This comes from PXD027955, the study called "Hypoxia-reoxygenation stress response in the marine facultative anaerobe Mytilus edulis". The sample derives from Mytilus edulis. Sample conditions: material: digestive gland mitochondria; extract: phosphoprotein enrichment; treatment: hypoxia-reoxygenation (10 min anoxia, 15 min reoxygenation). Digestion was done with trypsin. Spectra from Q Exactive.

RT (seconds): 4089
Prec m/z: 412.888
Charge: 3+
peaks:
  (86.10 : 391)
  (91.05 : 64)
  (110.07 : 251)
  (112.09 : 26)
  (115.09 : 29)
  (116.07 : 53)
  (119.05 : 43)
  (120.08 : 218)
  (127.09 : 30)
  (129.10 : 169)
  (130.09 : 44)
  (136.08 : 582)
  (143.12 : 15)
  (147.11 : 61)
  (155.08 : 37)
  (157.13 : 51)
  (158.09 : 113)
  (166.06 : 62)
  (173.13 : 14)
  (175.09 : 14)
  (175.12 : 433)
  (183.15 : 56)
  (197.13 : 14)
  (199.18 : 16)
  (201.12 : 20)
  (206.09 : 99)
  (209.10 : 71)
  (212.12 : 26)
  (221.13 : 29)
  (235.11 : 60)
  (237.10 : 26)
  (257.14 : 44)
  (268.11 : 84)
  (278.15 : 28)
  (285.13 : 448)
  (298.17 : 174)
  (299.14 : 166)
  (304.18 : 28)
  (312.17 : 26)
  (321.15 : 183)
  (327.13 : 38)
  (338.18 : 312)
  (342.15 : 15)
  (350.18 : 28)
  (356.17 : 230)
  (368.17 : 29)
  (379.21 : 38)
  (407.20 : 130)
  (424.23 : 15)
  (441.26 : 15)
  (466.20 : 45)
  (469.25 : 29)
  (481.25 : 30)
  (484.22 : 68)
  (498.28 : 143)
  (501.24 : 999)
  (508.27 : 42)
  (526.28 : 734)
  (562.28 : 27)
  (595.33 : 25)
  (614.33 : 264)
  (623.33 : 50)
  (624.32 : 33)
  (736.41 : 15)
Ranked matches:
- LSHYLSLM[Oxidation]TR | moderate
Observed mass: 1235.642 Da
Labelled peaks:
501.24 → b4
136.08 → imm Y
175.12 → y1
86.10 → imm L/I
338.18 → b3
614.33 → b5
110.07 → imm H
158.09 → y1-NH3
562.28 → y9++
112.09 → imm R-NH3
201.12 → b2
736.41 → y6
173.13 → a2